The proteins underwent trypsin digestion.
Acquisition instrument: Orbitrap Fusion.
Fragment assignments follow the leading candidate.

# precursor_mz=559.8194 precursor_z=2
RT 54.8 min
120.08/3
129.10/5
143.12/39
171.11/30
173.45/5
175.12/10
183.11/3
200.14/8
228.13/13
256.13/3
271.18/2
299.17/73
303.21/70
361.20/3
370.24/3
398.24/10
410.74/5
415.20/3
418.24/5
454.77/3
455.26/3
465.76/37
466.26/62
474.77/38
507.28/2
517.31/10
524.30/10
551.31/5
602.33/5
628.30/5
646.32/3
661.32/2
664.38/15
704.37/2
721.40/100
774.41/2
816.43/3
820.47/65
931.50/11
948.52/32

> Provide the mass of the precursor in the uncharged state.
Using (m/z − 1.00728) × 2, the mass is 1117.624 Da.

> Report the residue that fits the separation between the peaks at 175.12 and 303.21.
It works out to 128.09, which fits lysine (K) (residue mass 128.09).

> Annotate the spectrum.
175.12 -> y(1) +R | 303.21 -> y(2) +K | 418.24 -> y(3) +D | 517.31 -> y(4) +V | 664.38 -> y(5) +F | 721.40 -> y(6) +G | 361.20 -> y(6)(2+) | 820.47 -> y(7) +V | 410.74 -> y(7)(2+) | 948.52 -> y(8) +Q | 474.77 -> y(8)(2+) | 524.30 -> y(9)(2+) +V | 171.11 -> b(2) +AV | 299.17 -> b(3) +Q | 398.24 -> b(4) +V | 455.26 -> b(5) +G | 602.33 -> b(6) +F | 816.43 -> b(8) +VD | 704.37 -> y(6)-NH3 | 931.50 -> y(8)-NH3 | 465.76 -> y(8)-H2O(2+) | 466.26 -> y(8)-NH3(2+) | 143.12 -> a(2) | 271.18 -> a(3) | 370.24 -> a(4) | 551.31 -> prec-NH3(2+) | 200.14 -> VQ-CO internal | 228.13 -> VQ internal | 120.08 -> immonium F

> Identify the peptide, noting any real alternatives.
AVQVGFVDKR 99%

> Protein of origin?
Large ribosomal subunit protein uL3 (rplC, A0A3E2V8H1, Enterocloster citroniae), residues 48 to 57; the same sequence is also encoded elsewhere (other genes: 2).

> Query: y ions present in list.
y1, y2, y3, y4, y5, y6, y7, y8 and y9.

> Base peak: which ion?
Ion y(6) is the peak at m/z 721.40: the last 6 residues (GFVDKR), charge 1+.

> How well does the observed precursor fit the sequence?
The theoretical m/z is 559.8195, which gives an error of -0.1 ppm.